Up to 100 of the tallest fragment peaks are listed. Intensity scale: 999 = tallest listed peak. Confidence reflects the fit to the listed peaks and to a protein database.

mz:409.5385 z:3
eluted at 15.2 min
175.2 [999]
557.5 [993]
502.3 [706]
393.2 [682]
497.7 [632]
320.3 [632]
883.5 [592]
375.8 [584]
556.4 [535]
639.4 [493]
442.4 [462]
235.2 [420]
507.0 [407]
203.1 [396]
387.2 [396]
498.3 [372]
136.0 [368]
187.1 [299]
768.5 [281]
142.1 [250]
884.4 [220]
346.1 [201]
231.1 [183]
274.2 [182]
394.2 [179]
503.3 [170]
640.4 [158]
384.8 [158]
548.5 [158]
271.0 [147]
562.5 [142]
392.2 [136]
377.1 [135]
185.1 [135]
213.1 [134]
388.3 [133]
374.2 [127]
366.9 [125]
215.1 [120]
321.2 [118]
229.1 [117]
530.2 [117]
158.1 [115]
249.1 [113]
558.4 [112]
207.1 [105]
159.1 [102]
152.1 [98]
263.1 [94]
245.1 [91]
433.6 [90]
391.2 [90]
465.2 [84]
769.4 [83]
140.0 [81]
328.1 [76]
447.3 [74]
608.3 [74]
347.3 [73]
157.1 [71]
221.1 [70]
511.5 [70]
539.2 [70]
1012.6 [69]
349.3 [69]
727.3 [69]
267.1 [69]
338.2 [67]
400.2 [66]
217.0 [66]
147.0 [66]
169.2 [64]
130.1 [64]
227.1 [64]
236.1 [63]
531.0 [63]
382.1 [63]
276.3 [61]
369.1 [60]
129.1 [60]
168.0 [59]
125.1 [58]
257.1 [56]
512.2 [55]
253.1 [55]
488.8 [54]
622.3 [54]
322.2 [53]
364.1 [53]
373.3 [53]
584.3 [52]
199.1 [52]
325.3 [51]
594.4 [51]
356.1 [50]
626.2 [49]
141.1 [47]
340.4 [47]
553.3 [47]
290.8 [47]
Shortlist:
* LTEDEHDIVR, probability 0.99
Modified residues: none
Formula: C51H83N15O20
Calculated monoisotopic mass: 1225.5939 Da
Precursor mass error: -0.2 ppm
Matched intensity: 44%
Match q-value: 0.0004
Protein match: Mini-ribonuclease 3 (mrnC, B8I154)
Taxon: Ruminiclostridium cellulolyticum
Measured neutral mass: 1225.594 Da
Order taken from the database: none
Assignments: {"157.1": "y_1-H2O", "158.1": "y_1-NH3", "175.2": "y_1", "187.1": "a_2", "215.1": "b_2", "274.2": "y_2", "320.3": "y_5^2", "384.8": "y_6^2", "387.2": "y_3", "388.3": "y_3 13C", "442.4": "y_7^2", "502.3": "y_4", "503.3": "y_4 13C", "507.0": "y_8^2", "548.5": "y_9-H2O^2", "557.5": "y_9^2", "639.4": "y_5", "640.4": "y_5 13C", "768.5": "y_6", "769.4": "y_6 13C", "883.5": "y_7", "884.4": "y_7 13C", "1012.6": "y_8"}

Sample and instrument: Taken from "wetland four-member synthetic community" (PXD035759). Sample conditions: organism: Ruminiclostridium cellulolyticum + Desulfovibrio vulgaris + Methanospirillum hungatei + Methanosaeta concilii; strain: H10 + Hildenborough + JF-1 + GP6; material: cells (quad-culture cell pellet); medium: modified VM medium with 10 g/L cellulose. Proteins were subjected to digestion with trypsin. Recorded with HCD fragmentation (instrument: LTQ Orbitrap Elite). MS2 resolution: low (0.5 m/z tolerance).